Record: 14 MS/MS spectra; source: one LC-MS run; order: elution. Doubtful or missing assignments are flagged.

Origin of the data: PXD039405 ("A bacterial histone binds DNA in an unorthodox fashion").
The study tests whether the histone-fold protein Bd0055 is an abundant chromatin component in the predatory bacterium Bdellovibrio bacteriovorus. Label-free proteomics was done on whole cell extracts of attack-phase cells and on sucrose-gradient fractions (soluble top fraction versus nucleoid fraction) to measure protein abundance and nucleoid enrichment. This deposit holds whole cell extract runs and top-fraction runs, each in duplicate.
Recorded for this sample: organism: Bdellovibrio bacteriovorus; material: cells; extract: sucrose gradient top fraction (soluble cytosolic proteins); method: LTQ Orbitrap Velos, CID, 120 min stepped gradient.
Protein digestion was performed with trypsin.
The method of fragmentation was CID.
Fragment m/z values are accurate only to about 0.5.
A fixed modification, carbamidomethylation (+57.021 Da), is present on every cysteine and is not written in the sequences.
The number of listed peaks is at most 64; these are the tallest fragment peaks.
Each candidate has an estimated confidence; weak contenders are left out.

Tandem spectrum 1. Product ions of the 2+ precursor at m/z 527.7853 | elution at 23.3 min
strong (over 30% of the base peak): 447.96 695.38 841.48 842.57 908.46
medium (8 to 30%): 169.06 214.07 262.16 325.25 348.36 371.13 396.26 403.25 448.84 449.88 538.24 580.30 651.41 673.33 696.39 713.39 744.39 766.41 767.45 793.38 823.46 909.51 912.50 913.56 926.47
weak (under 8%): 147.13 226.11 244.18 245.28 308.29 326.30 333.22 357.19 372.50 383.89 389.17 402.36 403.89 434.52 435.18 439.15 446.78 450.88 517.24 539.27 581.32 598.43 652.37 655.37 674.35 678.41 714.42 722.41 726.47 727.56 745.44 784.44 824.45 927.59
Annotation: 841.48 [y8] | 908.46 [b10] | 842.57 [y8 M+1] | 447.96 [y9-H2O^2+] | 909.51 [b10 M+1] | 538.24 [b6] | 793.38 [b9] | 744.39 [y7] | 912.50 [y9] | 403.25 [y4-NH3] | 262.16 [y2] | 823.46 [y8-H2O] | 673.33 [y6] | 913.56 [y9 M+1] | 214.07 [b3] | 722.41 [b8] | 517.24 [y5] | 333.22 [y3] | 655.37 [y6-H2O] | 539.27 [b6 M+1] | 745.44 [y7 M+1] | 674.35 [y6 M+1] | 147.13 [y1] | 726.47 [y7-H2O] | 244.18 [y2-H2O]
First choice: AAAPARPSADK
Certainty: almost certain

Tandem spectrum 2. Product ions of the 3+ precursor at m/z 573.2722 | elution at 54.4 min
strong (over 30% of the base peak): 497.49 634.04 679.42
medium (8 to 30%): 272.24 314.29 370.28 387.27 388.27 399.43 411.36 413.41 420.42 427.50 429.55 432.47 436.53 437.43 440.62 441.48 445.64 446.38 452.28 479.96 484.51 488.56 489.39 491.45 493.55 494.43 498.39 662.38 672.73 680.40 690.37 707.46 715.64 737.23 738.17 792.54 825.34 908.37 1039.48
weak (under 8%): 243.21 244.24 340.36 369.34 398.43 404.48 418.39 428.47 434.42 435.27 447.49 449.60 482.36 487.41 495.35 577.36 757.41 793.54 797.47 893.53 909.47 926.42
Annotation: 679.42 [y5] | 634.04 [b11^2+] | 680.40 [y5 M+1] | 662.38 [b6 or y5-NH3] | 792.54 [y6] | 413.41 [b7^2+] | 908.37 [b8-H2O] | 1039.48 [b9] | 452.28 [y3] | 715.64 [b12^2+] | 690.37 [y11^2+] | 272.24 [y2-NH3] | 825.34 [b7] | 793.54 [y6 M+1] | 893.53 [y7] | 926.42 [b8] | 435.27 [y3-NH3] | 909.47 [b8-H2O M+1] | 340.36 [y5^2+]
First choice: SNHHGEYTLINYNR
Certainty: almost certain

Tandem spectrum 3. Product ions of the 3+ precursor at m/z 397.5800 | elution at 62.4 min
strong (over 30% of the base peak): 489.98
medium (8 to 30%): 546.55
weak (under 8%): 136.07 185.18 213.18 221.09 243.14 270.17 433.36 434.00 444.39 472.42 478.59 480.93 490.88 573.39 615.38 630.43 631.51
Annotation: 489.98 [y10^2+] | 546.55 [y11^2+] | 185.18 [a2] | 213.18 [b2] | 433.36 [y9^2+] | 615.38 [y7]
First choice: VILLHGPVGSAK
Certainty: highly likely

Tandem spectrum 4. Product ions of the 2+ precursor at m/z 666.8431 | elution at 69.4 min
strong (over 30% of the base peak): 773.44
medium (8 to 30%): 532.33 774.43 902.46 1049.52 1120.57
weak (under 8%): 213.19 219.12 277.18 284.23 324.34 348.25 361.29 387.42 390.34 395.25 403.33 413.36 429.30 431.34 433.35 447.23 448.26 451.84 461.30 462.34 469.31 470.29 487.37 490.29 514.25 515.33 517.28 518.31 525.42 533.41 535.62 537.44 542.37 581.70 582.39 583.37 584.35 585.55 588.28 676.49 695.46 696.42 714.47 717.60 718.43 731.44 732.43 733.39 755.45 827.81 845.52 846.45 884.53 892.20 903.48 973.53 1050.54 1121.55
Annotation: 773.44 [y8] | 1120.57 [y11] | 902.46 [y9] | 774.43 [y8 M+1] | 1049.52 [y10] | 532.33 [a5] | 1121.55 [y11 M+1] | 903.48 [y9 M+1] | 284.23 [b3] | 387.42 [y8^2+] | 1050.54 [y10 M+1] | 542.37 [b5-H2O] | 431.34 [b4] | 884.53 [y9-H2O] | 213.19 [b2] | 403.33 [a4] | 451.84 [y9^2+] | 433.35 [y4] | 676.49 [y7] | 525.42 [y10^2+]
First choice: IVAFEPGGEQGTK
Certainty: almost certain

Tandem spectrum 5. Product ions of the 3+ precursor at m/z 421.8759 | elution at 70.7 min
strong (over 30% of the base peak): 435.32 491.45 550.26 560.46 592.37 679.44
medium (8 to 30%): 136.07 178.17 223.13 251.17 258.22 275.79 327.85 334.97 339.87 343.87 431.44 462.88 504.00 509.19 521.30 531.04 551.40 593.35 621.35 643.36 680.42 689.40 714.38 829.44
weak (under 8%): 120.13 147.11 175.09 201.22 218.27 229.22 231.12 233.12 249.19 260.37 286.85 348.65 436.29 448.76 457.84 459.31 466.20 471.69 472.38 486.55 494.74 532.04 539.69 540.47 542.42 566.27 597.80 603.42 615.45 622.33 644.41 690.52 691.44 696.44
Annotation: 550.26 [y4] | 560.46 [y9^2+] | 435.32 [y3] | 551.40 [y4 M+1] | 258.22 [b3] | 621.35 [y5] | 275.79 [y4^2+] | 643.36 [b6] | 714.38 [b7] | 829.44 [b8] | 504.00 [y8^2+] | 462.88 [b9-H2O^2+] | 436.29 [y3 M+1] | 542.42 [b5] | 175.09 [y1] | 120.13 [imm F] | 622.33 [y5 M+1] | 644.41 [b6 M+1]
First choice: GSIHFTADLM(ox)R
Certainty: almost certain

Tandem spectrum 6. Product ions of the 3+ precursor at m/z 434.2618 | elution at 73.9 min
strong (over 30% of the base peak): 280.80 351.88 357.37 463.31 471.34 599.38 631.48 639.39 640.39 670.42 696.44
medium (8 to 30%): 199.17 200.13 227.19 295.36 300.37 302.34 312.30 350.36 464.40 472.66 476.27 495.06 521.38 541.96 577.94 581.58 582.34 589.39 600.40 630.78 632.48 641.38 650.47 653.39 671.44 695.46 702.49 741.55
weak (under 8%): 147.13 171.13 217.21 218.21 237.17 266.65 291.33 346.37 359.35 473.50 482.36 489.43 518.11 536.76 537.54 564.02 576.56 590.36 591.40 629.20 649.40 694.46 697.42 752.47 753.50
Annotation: 351.88 [b7^2+] | 599.38 [y5] | 463.31 [b4] | 631.48 [b6] | 471.34 [y4] | 670.42 [y6] | 280.80 [b5^2+] | 357.37 [y3] | 577.94 [b11^2+] | 472.66 [b9^2+] | 702.49 [b7] | 600.40 [y5 M+1] | 521.38 [b10^2+] | 300.37 [y5^2+] | 582.34 [y5-NH3] | 671.44 [y6 M+1] | 464.40 [b4 M+1] | 741.55 [y7] | 350.36 [b3] | 632.48 [b6 M+1] | 653.39 [y6-NH3] | 476.27 [y9^2+] | 147.13 [y1] | 237.17 [b2]
First choice: VHIIPAAQNPLK
Certainty: almost certain

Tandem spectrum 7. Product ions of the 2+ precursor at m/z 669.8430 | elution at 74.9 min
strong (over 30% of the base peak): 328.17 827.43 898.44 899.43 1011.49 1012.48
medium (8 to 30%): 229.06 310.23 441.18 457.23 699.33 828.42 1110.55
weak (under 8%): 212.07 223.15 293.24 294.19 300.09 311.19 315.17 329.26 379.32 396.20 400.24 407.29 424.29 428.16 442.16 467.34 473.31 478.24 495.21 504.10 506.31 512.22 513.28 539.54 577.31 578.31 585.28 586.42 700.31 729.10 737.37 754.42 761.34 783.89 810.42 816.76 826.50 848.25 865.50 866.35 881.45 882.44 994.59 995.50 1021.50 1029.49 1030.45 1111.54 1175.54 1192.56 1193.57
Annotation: 898.44 [y7] | 1011.49 [y8] | 328.17 [b3] | 1012.48 [y8 M+1] | 899.43 [y7 M+1] | 827.43 [y6] | 699.33 [y5] | 229.06 [b2] | 441.18 [b4] | 1110.55 [y9] | 828.42 [y6 M+1] | 457.23 [y3] | 310.23 [y2 or b3-H2O] | 512.22 [b5] | 585.28 [y4] | 1111.54 [y9 M+1] | 700.31 [y5 M+1] | 1192.56 [b10] | 495.21 [b5-NH3] | 881.45 [y7-NH3] | 882.44 [b8] | 424.29 [b4-NH3] | 1029.49 [b9] | 212.07 [b2-NH3] | 586.42 [y4 M+1] | 442.16 [b4 M+1] | 810.42 [y6-NH3] | 300.09 [a3] | 1193.57 [b10 M+1] | 754.42 [b7] | 513.28 [b5 M+1] | 1175.54 [b10-NH3] | 1030.45 [b9 M+1] | 737.37 [b7-NH3]
First choice: NNVIAQNQFYK
Certainty: almost certain

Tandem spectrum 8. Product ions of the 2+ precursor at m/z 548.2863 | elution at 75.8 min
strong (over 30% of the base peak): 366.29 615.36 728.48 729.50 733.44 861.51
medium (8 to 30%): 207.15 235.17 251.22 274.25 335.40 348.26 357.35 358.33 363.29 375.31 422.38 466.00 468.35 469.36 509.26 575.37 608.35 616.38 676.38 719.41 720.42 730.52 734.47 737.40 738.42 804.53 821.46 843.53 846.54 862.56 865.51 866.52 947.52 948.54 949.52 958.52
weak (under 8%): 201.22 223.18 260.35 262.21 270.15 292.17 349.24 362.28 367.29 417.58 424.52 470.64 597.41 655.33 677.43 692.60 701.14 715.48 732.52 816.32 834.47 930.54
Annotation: 861.51 [y9] | 733.44 [y7] | 948.54 [y10] | 235.17 [b2] | 862.56 [y9 M+1] | 676.38 [y6] | 575.37 [y5] | 608.35 [b7] | 804.53 [y8] | 843.53 [y9-H2O] | 274.25 [b3-H2O] | 207.15 [a2] | 363.29 [b4] | 734.47 [y7 M+1] | 375.31 [y3] | 292.17 [b3] | 715.48 [y7-H2O] | 262.21 [y2] | 834.47 [b9] | 930.54 [y10-H2O] | 677.43 [y6 M+1]
First choice: FSGAGTSILDK
Certainty: almost certain

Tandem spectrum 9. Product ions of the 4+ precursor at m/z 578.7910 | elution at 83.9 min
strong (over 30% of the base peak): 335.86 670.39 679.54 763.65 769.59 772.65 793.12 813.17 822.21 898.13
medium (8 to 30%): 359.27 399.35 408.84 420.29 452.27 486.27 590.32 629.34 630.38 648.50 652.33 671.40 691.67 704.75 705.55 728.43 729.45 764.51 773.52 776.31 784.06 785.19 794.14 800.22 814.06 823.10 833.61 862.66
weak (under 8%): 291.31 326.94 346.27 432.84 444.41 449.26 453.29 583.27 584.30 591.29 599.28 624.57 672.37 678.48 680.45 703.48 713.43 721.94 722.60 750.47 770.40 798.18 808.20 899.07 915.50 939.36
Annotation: 772.65 [b13^2+] | 335.86 [y6^2+] | 813.17 [b14-H2O^2+] | 670.39 [y6] | 763.65 [b13-H2O^2+] | 822.21 [b14^2+] | 769.59 [y7] | 793.12 [y14^2+] | 898.13 [y16-H2O^2+] | 728.43 [b6] | 629.34 [b5] | 671.40 [y6 M+1] | 486.27 [y4] | 784.06 [y14-H2O^2+] | 833.61 [y15-H2O^2+] | 652.33 [y6-H2O] | 399.35 [y3] | 630.38 [b5 M+1] | 729.45 [b6 M+1] | 770.40 [y7 M+1] | 721.94 [b12^2+]
First choice: RLTEEVPGFHFETVPSSSHR
Certainty: highly likely

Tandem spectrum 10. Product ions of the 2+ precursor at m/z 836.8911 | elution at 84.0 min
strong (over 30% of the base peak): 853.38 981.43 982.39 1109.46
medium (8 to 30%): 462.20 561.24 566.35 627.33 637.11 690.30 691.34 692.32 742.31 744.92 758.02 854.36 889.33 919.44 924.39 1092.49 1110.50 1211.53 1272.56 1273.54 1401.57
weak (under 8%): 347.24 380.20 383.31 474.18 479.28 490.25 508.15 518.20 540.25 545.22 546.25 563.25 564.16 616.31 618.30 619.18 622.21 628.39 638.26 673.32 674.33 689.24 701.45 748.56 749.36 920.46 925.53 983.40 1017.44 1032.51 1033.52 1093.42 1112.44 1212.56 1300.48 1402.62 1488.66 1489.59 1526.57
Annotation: 981.43 [y9] | 853.38 [y7] | 1109.46 [y10] | 982.39 [y9 M+1] | 637.11 [y11^2+] | 1272.56 [y11] | 690.30 [y6] | 924.39 [y8] | 1092.49 [y10-NH3] | 561.24 [y5] | 462.20 [y4] | 744.92 [y13^2+] | 1401.57 [y12] | 1110.50 [y10 M+1] | 692.32 [b6] | 1273.54 [y11 M+1] | 1211.53 [b11] | 854.36 [y7 M+1] | 691.34 [y6 M+1] | 674.33 [b6-H2O] | 546.25 [b5-H2O] | 1402.62 [y12 M+1] | 749.36 [b7] | 983.40 [b9] | 1488.66 [y13] | 1093.42 [y10-NH3 M+1] | 564.16 [b5] | 701.45 [y12^2+] | 1112.44 [b10] | 347.24 [y3] | 673.32 [y6-NH3] | 383.31 [b4-H2O] | 1212.56 [b11 M+1] | 1489.59 [y13 M+1] | 1526.57 [b14] | 925.53 [y8 M+1]
First choice: ALSEYQGAYEVDAEK
Certainty: more likely than not
Other candidates: AISEYQGAYEVDAEK [less likely]

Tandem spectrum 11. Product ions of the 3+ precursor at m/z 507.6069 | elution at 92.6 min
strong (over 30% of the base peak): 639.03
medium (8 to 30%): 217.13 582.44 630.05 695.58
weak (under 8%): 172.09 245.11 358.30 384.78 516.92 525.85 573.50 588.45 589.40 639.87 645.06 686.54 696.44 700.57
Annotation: 639.03 [y10^2+] | 695.58 [y11^2+] | 630.05 [y10-H2O^2+] | 582.44 [y9^2+ or b5-NH3] | 217.13 [a2] | 245.11 [b2] | 686.54 [b6] | 525.85 [y8^2+] | 516.92 [y8-H2O^2+] | 358.30 [b3]
First choice: MILLQSIDHHWK
Certainty: highly likely

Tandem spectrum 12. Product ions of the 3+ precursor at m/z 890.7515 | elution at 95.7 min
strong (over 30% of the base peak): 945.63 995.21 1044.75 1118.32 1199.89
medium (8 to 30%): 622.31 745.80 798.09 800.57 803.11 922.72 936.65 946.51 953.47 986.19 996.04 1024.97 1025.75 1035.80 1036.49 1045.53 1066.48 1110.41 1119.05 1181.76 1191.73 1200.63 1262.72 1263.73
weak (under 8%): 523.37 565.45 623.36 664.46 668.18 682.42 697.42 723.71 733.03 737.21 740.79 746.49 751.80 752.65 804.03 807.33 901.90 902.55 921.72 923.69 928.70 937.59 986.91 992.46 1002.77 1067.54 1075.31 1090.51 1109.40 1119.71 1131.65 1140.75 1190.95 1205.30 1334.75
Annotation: 995.21 [y17^2+] | 945.63 [y16^2+] | 1044.75 [y18^2+] | 1118.32 [y19^2+] | 1199.89 [y20^2+] | 798.09 [y13^2+] | 622.31 [y5] | 803.11 [b14^2+] | 953.47 [y8] | 1024.97 [b18^2+] | 1262.72 [b22^2+] | 1066.48 [y9] | 986.19 [y17-H2O^2+] | 745.80 [b13^2+ or y19^3+] | 936.65 [y16-H2O^2+] | 807.33 [y7-NH3] | 1205.30 [b21^2+] | 523.37 [y4] | 901.90 [y15^2+] | 1067.54 [y9 M+1] | 682.42 [b6] | 623.36 [y5 M+1] | 1131.65 [b20^2+]
First choice: SGQYFVVSAHREENIESDVNFDK
Certainty: almost certain

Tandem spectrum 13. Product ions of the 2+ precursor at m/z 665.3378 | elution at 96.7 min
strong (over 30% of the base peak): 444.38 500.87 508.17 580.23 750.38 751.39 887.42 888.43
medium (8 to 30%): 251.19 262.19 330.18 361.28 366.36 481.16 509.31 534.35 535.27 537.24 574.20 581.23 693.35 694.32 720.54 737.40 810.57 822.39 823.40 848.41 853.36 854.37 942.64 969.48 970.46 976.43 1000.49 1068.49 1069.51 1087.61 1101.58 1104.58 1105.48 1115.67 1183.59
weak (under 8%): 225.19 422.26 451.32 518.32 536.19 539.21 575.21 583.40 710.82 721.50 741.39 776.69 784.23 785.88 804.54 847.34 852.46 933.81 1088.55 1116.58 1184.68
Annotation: 750.38 [y6] | 887.42 [y7] | 444.38 [y7^2+] | 500.87 [y8^2+] | 580.23 [b5] | 508.17 [y4] | 751.39 [y6 M+1] | 888.43 [y7 M+1] | 1068.49 [b9] | 822.39 [b7] | 693.35 [b6] | 969.48 [b8] | 1183.59 [b10] | 330.18 [b3] | 262.19 [y2] | 1069.51 [b9 M+1] | 1000.49 [y8] | 970.46 [b8 M+1] | 509.31 [y4 M+1] | 1115.67 [y9] | 823.40 [b7 M+1] | 361.28 [y3] | 694.32 [b6 M+1] | 581.23 [b5 M+1] | 1116.58 [y9 M+1] | 1184.68 [b10 M+1]
First choice: VDDLHIEFVDK
Certainty: almost certain

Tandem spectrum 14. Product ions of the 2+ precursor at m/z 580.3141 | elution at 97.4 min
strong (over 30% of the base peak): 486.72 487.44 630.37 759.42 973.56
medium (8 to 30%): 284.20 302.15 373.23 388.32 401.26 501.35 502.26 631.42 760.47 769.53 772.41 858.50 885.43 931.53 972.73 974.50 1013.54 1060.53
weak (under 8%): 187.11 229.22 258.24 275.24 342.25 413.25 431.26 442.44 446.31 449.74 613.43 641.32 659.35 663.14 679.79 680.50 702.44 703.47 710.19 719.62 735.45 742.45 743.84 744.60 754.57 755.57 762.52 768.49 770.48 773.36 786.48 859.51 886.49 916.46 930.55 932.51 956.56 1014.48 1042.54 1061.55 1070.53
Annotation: 759.42 [y6] | 973.56 [y8] | 630.37 [y5] | 487.44 [y8^2+] | 760.47 [y6 M+1] | 1060.53 [y9] | 858.50 [y7] | 373.23 [a4] | 302.15 [b3] | 501.35 [y4] | 974.50 [y8 M+1] | 388.32 [y3] | 772.41 [b7] | 885.43 [b8] | 631.42 [y5 M+1] | 401.26 [b4] | 1013.54 [b9] | 284.20 [b3-H2O] | 859.51 [y7 M+1] | 187.11 [b2] | 1061.55 [y9 M+1] | 659.35 [b6] | 1014.48 [b9 M+1] | 613.43 [y5-NH3] | 641.32 [b6-H2O] | 275.24 [y2] | 258.24 [y2-NH3] | 742.45 [y6-NH3] | 886.49 [b8 M+1] | 956.56 [y8-NH3] | 773.36 [b7 M+1] | 1042.54 [y9-H2O]
First choice: VSDVEELLQK
Certainty: almost certain